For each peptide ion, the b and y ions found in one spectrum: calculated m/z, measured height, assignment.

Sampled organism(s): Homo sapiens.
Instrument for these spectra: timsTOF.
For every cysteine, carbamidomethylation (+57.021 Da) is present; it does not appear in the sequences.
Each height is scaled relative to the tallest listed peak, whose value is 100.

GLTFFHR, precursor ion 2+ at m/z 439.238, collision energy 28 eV
312.18 [86](y2+) 459.25 [90](y3+)
566.30 [70](b5+) 606.31 [70](y4+)
707.36 [100](y5+)

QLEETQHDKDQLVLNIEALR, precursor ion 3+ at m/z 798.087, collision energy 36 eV
371.19 [76](b3+) 555.26 [81](b9++)
601.28 [45](b5+) 715.41 [58](y6+)
782.88 [60](b13++) 828.49 [100](y7+)
832.46 [63](y14++) 927.56 [37](y8+)

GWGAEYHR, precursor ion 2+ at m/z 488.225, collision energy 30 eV
301.13 [40](b3+) 312.18 [44](y2+)
475.24 [42](y3+) 604.28 [49](y4+)
675.32 [51](y5+) 732.34 [100](y6+)